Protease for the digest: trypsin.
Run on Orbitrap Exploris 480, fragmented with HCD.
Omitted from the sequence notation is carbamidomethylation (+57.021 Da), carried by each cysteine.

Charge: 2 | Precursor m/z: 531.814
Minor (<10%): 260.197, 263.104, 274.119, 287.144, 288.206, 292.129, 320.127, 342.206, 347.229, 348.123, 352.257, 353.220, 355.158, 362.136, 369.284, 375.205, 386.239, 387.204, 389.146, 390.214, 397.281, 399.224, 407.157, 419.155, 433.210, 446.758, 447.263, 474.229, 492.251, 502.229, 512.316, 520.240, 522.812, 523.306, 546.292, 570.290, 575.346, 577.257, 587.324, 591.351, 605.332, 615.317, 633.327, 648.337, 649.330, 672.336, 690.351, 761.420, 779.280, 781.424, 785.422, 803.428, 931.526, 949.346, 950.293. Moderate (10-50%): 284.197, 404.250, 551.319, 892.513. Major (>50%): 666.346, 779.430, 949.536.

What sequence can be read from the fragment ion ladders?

With a charge of 2+, the precursor at m/z 531.814 amounts to 1061.613 Da as a neutral molecule.

Take water plus a proton (19.018) as the start and read the y series from the C-terminus:
y2 260.197: +241.179 = a gap that fits K + L/I (order open)
y3 347.229: +87.032 = S
y4 404.250: +57.021 = G
y5 551.319: +147.069 = F
y6 666.346: +115.027 = D
y7 779.430: +113.084 = L/I
y8 892.513: +113.083 = L/I
y9 949.536: +57.023 = G
Intact peptide (MH+) less the final y ion: 113.08 = L/I

Take a proton (1.007) as the start and read the b series from the N-terminus:
b? 284.197: +283.190 = unidentified residues
b? 397.281: +113.084 = L/I
b? 803.428: +406.147 = unidentified residues
What is left from the last b ion to MH+ less water: 241.18 = a gap that fits K + L/I (order open)

These steps get as far as LGLLDFGS{241.179}, leaving the gaps open. Read L as L or I.

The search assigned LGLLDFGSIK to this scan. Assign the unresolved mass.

Gap 241.179 -> IK (241.179)
Whole peptide: calculated 1061.612 Da, measured 1061.613.

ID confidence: 0.99
Fragment assignments: y2 = 260.197; internal-DF = 263.104; internal-FGS-H2O = 274.119; b3 = 284.197; internal-FGS = 292.129; y3 = 347.229; a4 = 369.284; y4-H2O = 386.239; b4 = 397.281; internal-GLLD = 399.224; y4 = 404.250; internal-DFGS = 407.157; internal-LDFG = 433.210; y8^2+ = 446.758; parent-H2O^2+ = 522.812; y5 = 551.319; y6-H2O = 648.337; y6 = 666.346; y7-H2O = 761.420; y7 = 779.430; b8-H2O = 785.422; b8 = 803.428; y8 = 892.513; y9-H2O = 931.526; y9 = 949.536